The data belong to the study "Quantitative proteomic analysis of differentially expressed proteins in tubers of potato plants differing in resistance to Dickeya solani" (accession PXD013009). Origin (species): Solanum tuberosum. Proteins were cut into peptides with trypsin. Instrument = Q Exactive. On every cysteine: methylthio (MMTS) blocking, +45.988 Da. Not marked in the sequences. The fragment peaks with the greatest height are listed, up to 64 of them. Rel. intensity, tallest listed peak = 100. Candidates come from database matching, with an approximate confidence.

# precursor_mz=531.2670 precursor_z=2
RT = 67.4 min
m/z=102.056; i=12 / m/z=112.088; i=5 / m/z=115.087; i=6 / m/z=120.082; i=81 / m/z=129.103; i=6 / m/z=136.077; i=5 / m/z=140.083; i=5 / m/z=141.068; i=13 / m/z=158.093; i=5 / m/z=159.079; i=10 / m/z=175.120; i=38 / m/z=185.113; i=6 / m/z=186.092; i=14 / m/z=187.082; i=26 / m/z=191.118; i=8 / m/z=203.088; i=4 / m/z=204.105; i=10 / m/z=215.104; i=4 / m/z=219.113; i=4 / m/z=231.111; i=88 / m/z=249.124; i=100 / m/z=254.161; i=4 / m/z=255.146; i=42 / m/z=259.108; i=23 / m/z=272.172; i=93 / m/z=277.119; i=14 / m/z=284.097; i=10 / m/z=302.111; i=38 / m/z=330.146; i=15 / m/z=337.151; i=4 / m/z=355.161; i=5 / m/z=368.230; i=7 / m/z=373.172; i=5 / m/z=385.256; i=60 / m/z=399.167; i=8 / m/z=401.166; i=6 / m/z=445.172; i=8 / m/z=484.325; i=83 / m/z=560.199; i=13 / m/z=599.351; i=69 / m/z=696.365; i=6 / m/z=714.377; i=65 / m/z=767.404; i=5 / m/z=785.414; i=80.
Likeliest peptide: EFADDVLPR (firm, 99%)
Chemical formula: C47H72N12O16; Precursor error: +0.5 ppm; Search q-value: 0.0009; Precursor neutral mass: 1060.519 Da; Order not shown by the fragments: E1-F2
Interpreted peaks: 249.124 is a2, 272.172 is y2, 484.325 is y4, 120.082 is imm. F, 785.414 is y7, 599.351 is y5, 714.377 is y6, 385.256 is y3, 255.146 is y2-NH3, 175.120 is y1, 259.108 is b2-H2O, 330.146 is b3-H2O, 277.119 is b2, 560.199 is b5-H2O, 102.056 is a1, 445.172 is b4-H2O, 191.118 is internal FA-CO, 368.230 is y3-NH3, 696.365 is y6-H2O, 401.166 is internal ADDV, 112.088 is imm. R-NH3, 158.093 is y1-NH3, 767.404 is y7-H2O, 219.113 is internal FA, 254.161 is y2-H2O, 215.104 is internal DV